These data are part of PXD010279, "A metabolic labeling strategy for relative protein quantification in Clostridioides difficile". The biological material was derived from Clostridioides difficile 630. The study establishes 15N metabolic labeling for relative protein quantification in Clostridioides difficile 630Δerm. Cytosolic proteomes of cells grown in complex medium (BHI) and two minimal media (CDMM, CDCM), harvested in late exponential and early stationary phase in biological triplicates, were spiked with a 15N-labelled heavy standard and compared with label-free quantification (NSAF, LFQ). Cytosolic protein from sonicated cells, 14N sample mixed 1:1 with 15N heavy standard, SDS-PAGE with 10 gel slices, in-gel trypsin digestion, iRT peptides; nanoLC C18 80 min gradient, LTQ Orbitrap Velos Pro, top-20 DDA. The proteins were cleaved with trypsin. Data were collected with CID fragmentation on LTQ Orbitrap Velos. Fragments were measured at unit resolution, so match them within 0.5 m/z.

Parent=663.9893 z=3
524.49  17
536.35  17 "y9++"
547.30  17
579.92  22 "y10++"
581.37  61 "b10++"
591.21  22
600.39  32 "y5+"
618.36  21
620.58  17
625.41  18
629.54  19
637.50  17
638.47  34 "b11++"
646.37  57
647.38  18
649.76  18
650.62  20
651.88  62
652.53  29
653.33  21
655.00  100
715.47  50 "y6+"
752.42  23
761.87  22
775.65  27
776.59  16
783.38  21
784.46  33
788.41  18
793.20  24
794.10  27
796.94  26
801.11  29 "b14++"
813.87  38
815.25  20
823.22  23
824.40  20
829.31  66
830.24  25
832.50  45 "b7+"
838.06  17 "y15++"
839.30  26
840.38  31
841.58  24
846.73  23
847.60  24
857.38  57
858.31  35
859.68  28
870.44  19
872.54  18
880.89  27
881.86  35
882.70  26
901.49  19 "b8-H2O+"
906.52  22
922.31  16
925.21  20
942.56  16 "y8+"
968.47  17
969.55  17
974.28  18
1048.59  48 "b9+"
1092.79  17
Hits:
  WELANAFSELNDPIDQK [very high, 99%]
Modifications: none; Molecular formula: C89H132N22O30; Calculated monoisotopic mass: 1988.9480 Da; Precursor error: -1.0 ppm; Explained intensity: 22%; Bond coverage: 8 of 16; Source protein: Lysine--tRNA ligase (lysS, Q181F2); Organism: Clostridioides difficile; Measured neutral mass: 1988.946 Da; Residues the ladder does not order: W1-E2, L3-F7, P13-I14, D15-K17